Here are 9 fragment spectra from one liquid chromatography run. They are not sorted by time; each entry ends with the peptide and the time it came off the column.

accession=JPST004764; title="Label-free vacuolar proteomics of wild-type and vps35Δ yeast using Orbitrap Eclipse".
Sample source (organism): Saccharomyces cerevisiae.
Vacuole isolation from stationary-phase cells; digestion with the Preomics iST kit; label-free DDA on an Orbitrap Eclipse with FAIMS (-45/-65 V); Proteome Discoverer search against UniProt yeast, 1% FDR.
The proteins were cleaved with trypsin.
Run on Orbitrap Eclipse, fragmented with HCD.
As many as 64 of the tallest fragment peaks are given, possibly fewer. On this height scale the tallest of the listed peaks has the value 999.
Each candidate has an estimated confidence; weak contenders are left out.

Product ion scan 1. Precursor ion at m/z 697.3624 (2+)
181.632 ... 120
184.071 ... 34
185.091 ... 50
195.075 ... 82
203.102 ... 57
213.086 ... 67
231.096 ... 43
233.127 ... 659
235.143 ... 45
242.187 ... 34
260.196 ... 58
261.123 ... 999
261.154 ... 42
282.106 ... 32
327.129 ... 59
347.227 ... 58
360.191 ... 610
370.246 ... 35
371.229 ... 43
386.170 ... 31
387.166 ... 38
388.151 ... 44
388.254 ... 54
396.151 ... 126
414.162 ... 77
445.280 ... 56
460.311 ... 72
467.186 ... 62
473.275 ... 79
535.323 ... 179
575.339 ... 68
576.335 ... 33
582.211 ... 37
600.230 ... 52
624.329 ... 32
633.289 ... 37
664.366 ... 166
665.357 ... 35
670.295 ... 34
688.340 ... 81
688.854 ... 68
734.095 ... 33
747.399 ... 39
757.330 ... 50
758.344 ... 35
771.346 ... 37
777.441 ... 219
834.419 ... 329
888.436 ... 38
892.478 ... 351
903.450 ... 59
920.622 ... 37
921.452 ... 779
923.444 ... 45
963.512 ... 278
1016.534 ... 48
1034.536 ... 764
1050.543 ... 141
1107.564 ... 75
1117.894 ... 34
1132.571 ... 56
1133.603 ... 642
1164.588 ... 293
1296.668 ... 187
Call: PYVLSGSDDLTVK [99%]
Fragment assignments:
181.632 ... 120 unassigned
184.071 ... 34 unassigned
185.091 ... 50 unassigned
195.075 ... 82 unassigned
203.102 ... 57 unassigned
213.086 ... 67 unassigned
231.096 ... 43 unassigned
233.127 ... 659 a2
235.143 ... 45 unassigned
242.187 ... 34 unassigned
260.196 ... 58 unassigned
261.123 ... 999 b2
261.154 ... 42 unassigned
282.106 ... 32 unassigned
327.129 ... 59 unassigned
347.227 ... 58 y3
360.191 ... 610 b3
370.246 ... 35 unassigned
371.229 ... 43 unassigned
386.170 ... 31 unassigned
387.166 ... 38 unassigned
388.151 ... 44 unassigned
388.254 ... 54 unassigned
396.151 ... 126 unassigned
414.162 ... 77 unassigned
445.280 ... 56 a4
460.311 ... 72 y4
467.186 ... 62 unassigned
473.275 ... 79 b4
535.323 ... 179 unassigned
575.339 ... 68 y5
576.335 ... 33 unassigned
582.211 ... 37 unassigned
600.230 ... 52 unassigned
624.329 ... 32 unassigned
633.289 ... 37 unassigned
664.366 ... 166 unassigned
665.357 ... 35 unassigned
670.295 ... 34 unassigned
688.340 ... 81 unassigned
688.854 ... 68 precursor-NH3 2+
734.095 ... 33 unassigned
747.399 ... 39 unassigned
757.330 ... 50 unassigned
758.344 ... 35 unassigned
771.346 ... 37 unassigned
777.441 ... 219 unassigned
834.419 ... 329 y8
888.436 ... 38 unassigned
892.478 ... 351 unassigned
903.450 ... 59 unassigned
920.622 ... 37 unassigned
921.452 ... 779 y9
923.444 ... 45 unassigned
963.512 ... 278 unassigned
1016.534 ... 48 unassigned
1034.536 ... 764 y10
1050.543 ... 141 unassigned
1107.564 ... 75 unassigned
1117.894 ... 34 unassigned
1132.571 ... 56 unassigned
1133.603 ... 642 y11
1164.588 ... 293 unassigned
1296.668 ... 187 y12
RT: 37.8 min

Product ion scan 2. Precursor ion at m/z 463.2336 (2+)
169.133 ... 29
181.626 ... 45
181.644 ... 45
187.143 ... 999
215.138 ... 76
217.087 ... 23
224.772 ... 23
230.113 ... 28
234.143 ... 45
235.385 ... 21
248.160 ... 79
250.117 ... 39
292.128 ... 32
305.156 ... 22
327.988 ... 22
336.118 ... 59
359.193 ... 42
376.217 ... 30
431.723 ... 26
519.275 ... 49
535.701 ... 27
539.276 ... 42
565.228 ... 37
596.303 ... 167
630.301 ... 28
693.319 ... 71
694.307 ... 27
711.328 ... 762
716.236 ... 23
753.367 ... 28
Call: TIDGYQTK [99%]
Fragment assignments:
169.133 ... 29 unassigned
181.626 ... 45 unassigned
181.644 ... 45 unassigned
187.143 ... 999 a2
215.138 ... 76 b2
217.087 ... 23 unassigned
224.772 ... 23 unassigned
230.113 ... 28 int(QT)
234.143 ... 45 unassigned
235.385 ... 21 unassigned
248.160 ... 79 y2
250.117 ... 39 unassigned
292.128 ... 32 int(YQ)
305.156 ... 22 unassigned
327.988 ... 22 unassigned
336.118 ... 59 int(DGY)
359.193 ... 42 y3-NH3
376.217 ... 30 y3
431.723 ... 26 unassigned
519.275 ... 49 unassigned
535.701 ... 27 unassigned
539.276 ... 42 y4
565.228 ... 37 unassigned
596.303 ... 167 y5
630.301 ... 28 unassigned
693.319 ... 71 y6-H2O
694.307 ... 27 y6-NH3
711.328 ... 762 y6
716.236 ... 23 unassigned
753.367 ... 28 unassigned
RT: 10.9 min

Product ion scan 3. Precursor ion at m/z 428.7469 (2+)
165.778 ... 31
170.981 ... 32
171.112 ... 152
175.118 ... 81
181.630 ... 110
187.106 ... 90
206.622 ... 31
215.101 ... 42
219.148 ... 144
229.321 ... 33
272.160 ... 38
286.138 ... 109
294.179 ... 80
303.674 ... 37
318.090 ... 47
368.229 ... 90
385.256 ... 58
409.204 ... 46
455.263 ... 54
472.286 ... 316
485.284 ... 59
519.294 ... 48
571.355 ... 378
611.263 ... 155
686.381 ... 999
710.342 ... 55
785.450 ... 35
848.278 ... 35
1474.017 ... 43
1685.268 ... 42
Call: AVDVSPLR [99%]
Fragment assignments:
165.778 ... 31 unassigned
170.981 ... 32 unassigned
171.112 ... 152 b2
175.118 ... 81 y1
181.630 ... 110 unassigned
187.106 ... 90 int(VS)
206.622 ... 31 unassigned
215.101 ... 42 int(VD)
219.148 ... 144 unassigned
229.321 ... 33 unassigned
272.160 ... 38 unassigned
286.138 ... 109 b3
294.179 ... 80 unassigned
303.674 ... 37 unassigned
318.090 ... 47 unassigned
368.229 ... 90 y3-NH3
385.256 ... 58 y3
409.204 ... 46 unassigned
455.263 ... 54 y4-NH3
472.286 ... 316 y4
485.284 ... 59 unassigned
519.294 ... 48 unassigned
571.355 ... 378 y5
611.263 ... 155 unassigned
686.381 ... 999 y6
710.342 ... 55 unassigned
785.450 ... 35 y7
848.278 ... 35 unassigned
1474.017 ... 43 unassigned
1685.268 ... 42 unassigned
RT: 21.6 min

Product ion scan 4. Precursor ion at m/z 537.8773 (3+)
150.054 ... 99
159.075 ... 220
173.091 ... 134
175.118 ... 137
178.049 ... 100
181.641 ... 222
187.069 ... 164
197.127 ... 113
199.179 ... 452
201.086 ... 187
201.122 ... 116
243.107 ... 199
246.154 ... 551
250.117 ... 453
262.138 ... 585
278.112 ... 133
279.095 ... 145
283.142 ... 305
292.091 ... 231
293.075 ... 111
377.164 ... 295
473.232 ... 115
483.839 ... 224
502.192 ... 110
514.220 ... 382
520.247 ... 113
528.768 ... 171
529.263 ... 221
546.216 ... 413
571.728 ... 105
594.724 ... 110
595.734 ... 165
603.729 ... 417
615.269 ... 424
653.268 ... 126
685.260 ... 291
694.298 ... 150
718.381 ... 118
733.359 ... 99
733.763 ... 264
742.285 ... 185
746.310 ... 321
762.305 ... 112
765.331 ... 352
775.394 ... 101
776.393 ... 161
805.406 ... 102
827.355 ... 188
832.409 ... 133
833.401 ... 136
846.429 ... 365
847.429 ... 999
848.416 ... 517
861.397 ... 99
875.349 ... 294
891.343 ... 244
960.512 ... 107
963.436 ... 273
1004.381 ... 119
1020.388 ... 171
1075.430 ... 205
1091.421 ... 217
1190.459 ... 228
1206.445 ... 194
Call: GANYDAEEM[Oxidation]THDDK [99%]
Fragment assignments:
150.054 ... 99 unassigned
159.075 ... 220 unassigned
173.091 ... 134 unassigned
175.118 ... 137 unassigned
178.049 ... 100 unassigned
181.641 ... 222 unassigned
187.069 ... 164 unassigned
197.127 ... 113 unassigned
199.179 ... 452 unassigned
201.086 ... 187 unassigned
201.122 ... 116 unassigned
243.107 ... 199 b3
246.154 ... 551 unassigned
250.117 ... 453 unassigned
262.138 ... 585 y2
278.112 ... 133 unassigned
279.095 ... 145 unassigned
283.142 ... 305 unassigned
292.091 ... 231 unassigned
293.075 ... 111 unassigned
377.164 ... 295 y3
473.232 ... 115 unassigned
483.839 ... 224 unassigned
502.192 ... 110 unassigned
514.220 ... 382 y4
520.247 ... 113 unassigned
528.768 ... 171 unassigned
529.263 ... 221 unassigned
546.216 ... 413 y9 2+
571.728 ... 105 y10-CH4SO 2+
594.724 ... 110 y10-H2O 2+
595.734 ... 165 unassigned
603.729 ... 417 y10 2+
615.269 ... 424 y5
653.268 ... 126 unassigned
685.260 ... 291 y11 2+
694.298 ... 150 unassigned
718.381 ... 118 unassigned
733.359 ... 99 unassigned
733.763 ... 264 y12-NH3 2+
742.285 ... 185 y12 2+
746.310 ... 321 unassigned
762.305 ... 112 y6
765.331 ... 352 unassigned
775.394 ... 101 unassigned
776.393 ... 161 unassigned
805.406 ... 102 unassigned
827.355 ... 188 unassigned
832.409 ... 133 unassigned
833.401 ... 136 unassigned
846.429 ... 365 unassigned
847.429 ... 999 unassigned
848.416 ... 517 unassigned
861.397 ... 99 unassigned
875.349 ... 294 unassigned
891.343 ... 244 y7
960.512 ... 107 unassigned
963.436 ... 273 unassigned
1004.381 ... 119 unassigned
1020.388 ... 171 y8
1075.430 ... 205 unassigned
1091.421 ... 217 y9
1190.459 ... 228 unassigned
1206.445 ... 194 y10
RT: 14.0 min

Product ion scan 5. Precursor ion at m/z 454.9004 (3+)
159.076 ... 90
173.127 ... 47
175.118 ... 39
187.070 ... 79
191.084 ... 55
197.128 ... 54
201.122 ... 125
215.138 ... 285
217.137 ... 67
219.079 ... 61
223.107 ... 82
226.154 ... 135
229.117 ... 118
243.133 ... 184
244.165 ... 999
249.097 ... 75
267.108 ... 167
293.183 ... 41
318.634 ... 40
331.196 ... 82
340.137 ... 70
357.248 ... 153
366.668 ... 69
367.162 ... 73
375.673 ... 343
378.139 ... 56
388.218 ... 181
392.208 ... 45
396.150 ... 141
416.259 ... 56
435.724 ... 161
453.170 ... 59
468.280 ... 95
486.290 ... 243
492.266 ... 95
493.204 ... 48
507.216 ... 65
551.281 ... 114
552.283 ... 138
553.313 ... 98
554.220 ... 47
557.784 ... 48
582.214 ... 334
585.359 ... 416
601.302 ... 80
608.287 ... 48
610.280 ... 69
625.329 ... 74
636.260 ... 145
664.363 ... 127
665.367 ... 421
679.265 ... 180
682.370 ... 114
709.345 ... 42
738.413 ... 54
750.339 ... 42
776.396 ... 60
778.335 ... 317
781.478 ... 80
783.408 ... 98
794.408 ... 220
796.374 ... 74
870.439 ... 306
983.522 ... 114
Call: GEEHEPVVEIPK [99%]
Fragment assignments:
159.076 ... 90 a2
173.127 ... 47 unassigned
175.118 ... 39 unassigned
187.070 ... 79 b2
191.084 ... 55 unassigned
197.128 ... 54 unassigned
201.122 ... 125 unassigned
215.138 ... 285 unassigned
217.137 ... 67 unassigned
219.079 ... 61 unassigned
223.107 ... 82 unassigned
226.154 ... 135 y2-H2O
229.117 ... 118 unassigned
243.133 ... 184 unassigned
244.165 ... 999 y2
249.097 ... 75 unassigned
267.108 ... 167 unassigned
293.183 ... 41 y5 2+
318.634 ... 40 unassigned
331.196 ... 82 unassigned
340.137 ... 70 b6 2+
357.248 ... 153 y3
366.668 ... 69 unassigned
367.162 ... 73 unassigned
375.673 ... 343 unassigned
378.139 ... 56 int(EEH-H2O)
388.218 ... 181 unassigned
392.208 ... 45 unassigned
396.150 ... 141 int(EEH)
416.259 ... 56 unassigned
435.724 ... 161 unassigned
453.170 ... 59 b4
468.280 ... 95 y4-H2O
486.290 ... 243 y4
492.266 ... 95 unassigned
493.204 ... 48 int(EHEP)
507.216 ... 65 unassigned
551.281 ... 114 unassigned
552.283 ... 138 unassigned
553.313 ... 98 unassigned
554.220 ... 47 a5
557.784 ... 48 unassigned
582.214 ... 334 b5
585.359 ... 416 y5
601.302 ... 80 unassigned
608.287 ... 48 unassigned
610.280 ... 69 unassigned
625.329 ... 74 unassigned
636.260 ... 145 unassigned
664.363 ... 127 unassigned
665.367 ... 421 unassigned
679.265 ... 180 b6
682.370 ... 114 unassigned
709.345 ... 42 unassigned
738.413 ... 54 unassigned
750.339 ... 42 a7
776.396 ... 60 unassigned
778.335 ... 317 b7
781.478 ... 80 y7
783.408 ... 98 unassigned
794.408 ... 220 unassigned
796.374 ... 74 unassigned
870.439 ... 306 unassigned
983.522 ... 114 unassigned
RT: 23.1 min

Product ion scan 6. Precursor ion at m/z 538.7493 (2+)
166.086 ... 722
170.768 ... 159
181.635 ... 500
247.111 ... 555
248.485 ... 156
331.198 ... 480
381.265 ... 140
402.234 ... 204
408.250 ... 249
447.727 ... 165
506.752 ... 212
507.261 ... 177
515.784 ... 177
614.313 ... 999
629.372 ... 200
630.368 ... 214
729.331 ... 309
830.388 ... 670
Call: VM[Oxidation]TDPDAPSK [99%]
Fragment assignments:
166.086 ... 722 unassigned
170.768 ... 159 unassigned
181.635 ... 500 unassigned
247.111 ... 555 b2
248.485 ... 156 unassigned
331.198 ... 480 y3
381.265 ... 140 unassigned
402.234 ... 204 y4
408.250 ... 249 unassigned
447.727 ... 165 unassigned
506.752 ... 212 precursor-CH4SO 2+
507.261 ... 177 unassigned
515.784 ... 177 unassigned
614.313 ... 999 y6
629.372 ... 200 unassigned
630.368 ... 214 unassigned
729.331 ... 309 unassigned
830.388 ... 670 y8
RT: 8.3 min

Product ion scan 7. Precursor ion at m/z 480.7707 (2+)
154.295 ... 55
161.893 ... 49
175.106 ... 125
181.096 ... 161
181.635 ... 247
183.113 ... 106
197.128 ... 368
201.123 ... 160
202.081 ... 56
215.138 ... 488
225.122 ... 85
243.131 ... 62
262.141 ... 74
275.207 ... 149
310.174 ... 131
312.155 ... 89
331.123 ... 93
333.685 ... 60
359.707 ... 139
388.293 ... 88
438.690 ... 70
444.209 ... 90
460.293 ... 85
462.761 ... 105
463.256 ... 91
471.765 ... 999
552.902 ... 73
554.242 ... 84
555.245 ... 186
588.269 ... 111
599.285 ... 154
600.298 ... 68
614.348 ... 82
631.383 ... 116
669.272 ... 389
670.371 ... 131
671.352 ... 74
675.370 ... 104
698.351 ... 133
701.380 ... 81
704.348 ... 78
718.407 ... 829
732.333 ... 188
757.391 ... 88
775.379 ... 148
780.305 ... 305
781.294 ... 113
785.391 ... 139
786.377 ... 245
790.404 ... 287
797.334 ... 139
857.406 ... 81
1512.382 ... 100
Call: ELSNELKK [98%]
Fragment assignments:
154.295 ... 55 unassigned
161.893 ... 49 unassigned
175.106 ... 125 unassigned
181.096 ... 161 unassigned
181.635 ... 247 unassigned
183.113 ... 106 unassigned
197.128 ... 368 unassigned
201.123 ... 160 unassigned
202.081 ... 56 unassigned
215.138 ... 488 a2
225.122 ... 85 b2-H2O
243.131 ... 62 b2
262.141 ... 74 unassigned
275.207 ... 149 y2
310.174 ... 131 unassigned
312.155 ... 89 b3-H2O
331.123 ... 93 int(SNE)
333.685 ... 60 unassigned
359.707 ... 139 y6 2+
388.293 ... 88 y3
438.690 ... 70 unassigned
444.209 ... 90 b4
460.293 ... 85 unassigned
462.761 ... 105 unassigned
463.256 ... 91 unassigned
471.765 ... 999 precursor-H2O 2+
552.902 ... 73 unassigned
554.242 ... 84 unassigned
555.245 ... 186 b5-H2O
588.269 ... 111 unassigned
599.285 ... 154 unassigned
600.298 ... 68 unassigned
614.348 ... 82 y5-NH3
631.383 ... 116 y5
669.272 ... 389 unassigned
670.371 ... 131 unassigned
671.352 ... 74 unassigned
675.370 ... 104 unassigned
698.351 ... 133 unassigned
701.380 ... 81 y6-NH3
704.348 ... 78 unassigned
718.407 ... 829 y6
732.333 ... 188 unassigned
757.391 ... 88 unassigned
775.379 ... 148 unassigned
780.305 ... 305 unassigned
781.294 ... 113 unassigned
785.391 ... 139 unassigned
786.377 ... 245 unassigned
790.404 ... 287 unassigned
797.334 ... 139 unassigned
857.406 ... 81 unassigned
1512.382 ... 100 unassigned
RT: 8.5 min

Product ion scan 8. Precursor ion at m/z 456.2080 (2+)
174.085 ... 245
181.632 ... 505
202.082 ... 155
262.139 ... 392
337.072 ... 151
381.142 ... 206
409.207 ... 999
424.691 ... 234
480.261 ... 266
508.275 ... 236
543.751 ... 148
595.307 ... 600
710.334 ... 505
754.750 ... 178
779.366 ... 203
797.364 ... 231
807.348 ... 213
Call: NSDSVFDK [99%]
Fragment assignments:
174.085 ... 245 a2
181.632 ... 505 unassigned
202.082 ... 155 b2
262.139 ... 392 y2
337.072 ... 151 unassigned
381.142 ... 206 unassigned
409.207 ... 999 y3
424.691 ... 234 unassigned
480.261 ... 266 unassigned
508.275 ... 236 y4
543.751 ... 148 unassigned
595.307 ... 600 y5
710.334 ... 505 y6
754.750 ... 178 unassigned
779.366 ... 203 unassigned
797.364 ... 231 y7
807.348 ... 213 unassigned
RT: 13.4 min

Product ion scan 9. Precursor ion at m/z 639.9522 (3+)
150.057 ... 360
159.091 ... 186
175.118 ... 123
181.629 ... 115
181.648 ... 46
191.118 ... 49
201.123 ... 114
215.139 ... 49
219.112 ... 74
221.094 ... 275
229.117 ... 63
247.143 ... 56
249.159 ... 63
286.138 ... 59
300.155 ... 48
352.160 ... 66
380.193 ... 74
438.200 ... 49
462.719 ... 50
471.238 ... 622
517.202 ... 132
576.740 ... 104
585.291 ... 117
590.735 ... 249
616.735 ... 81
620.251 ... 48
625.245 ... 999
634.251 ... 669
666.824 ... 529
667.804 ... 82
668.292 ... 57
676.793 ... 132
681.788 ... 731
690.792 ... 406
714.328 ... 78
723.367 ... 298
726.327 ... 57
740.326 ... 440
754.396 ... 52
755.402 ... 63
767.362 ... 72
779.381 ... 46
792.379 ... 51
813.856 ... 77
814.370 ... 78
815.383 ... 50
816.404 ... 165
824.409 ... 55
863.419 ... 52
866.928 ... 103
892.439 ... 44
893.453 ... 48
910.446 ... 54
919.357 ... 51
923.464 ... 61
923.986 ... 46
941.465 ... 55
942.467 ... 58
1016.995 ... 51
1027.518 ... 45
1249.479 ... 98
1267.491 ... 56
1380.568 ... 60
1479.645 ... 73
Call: DVHDGHEENFSIVFAAM [99%]
Fragment assignments:
150.057 ... 360 y1
159.091 ... 186 unassigned
175.118 ... 123 unassigned
181.629 ... 115 unassigned
181.648 ... 46 unassigned
191.118 ... 49 int(FA-CO)
201.123 ... 114 int(SI)
215.139 ... 49 unassigned
219.112 ... 74 int(FA)
221.094 ... 275 y2
229.117 ... 63 unassigned
247.143 ... 56 int(VF)
249.159 ... 63 unassigned
286.138 ... 59 unassigned
300.155 ... 48 unassigned
352.160 ... 66 b3
380.193 ... 74 unassigned
438.200 ... 49 unassigned
462.719 ... 50 unassigned
471.238 ... 622 unassigned
517.202 ... 132 b9 2+
576.740 ... 104 unassigned
585.291 ... 117 unassigned
590.735 ... 249 b10 2+
616.735 ... 81 unassigned
620.251 ... 48 unassigned
625.245 ... 999 b11-H2O 2+
634.251 ... 669 b11 2+
666.824 ... 529 unassigned
667.804 ... 82 unassigned
668.292 ... 57 unassigned
676.793 ... 132 unassigned
681.788 ... 731 b12-H2O 2+
690.792 ... 406 b12 2+
714.328 ... 78 unassigned
723.367 ... 298 unassigned
726.327 ... 57 y13 2+
740.326 ... 440 b13 2+
754.396 ... 52 unassigned
755.402 ... 63 unassigned
767.362 ... 72 unassigned
779.381 ... 46 unassigned
792.379 ... 51 unassigned
813.856 ... 77 b14 2+
814.370 ... 78 unassigned
815.383 ... 50 unassigned
816.404 ... 165 unassigned
824.409 ... 55 unassigned
863.419 ... 52 unassigned
866.928 ... 103 unassigned
892.439 ... 44 unassigned
893.453 ... 48 unassigned
910.446 ... 54 unassigned
919.357 ... 51 b8
923.464 ... 61 unassigned
923.986 ... 46 unassigned
941.465 ... 55 unassigned
942.467 ... 58 unassigned
1016.995 ... 51 unassigned
1027.518 ... 45 unassigned
1249.479 ... 98 b11-H2O
1267.491 ... 56 b11
1380.568 ... 60 b12
1479.645 ... 73 b13
RT: 60.4 min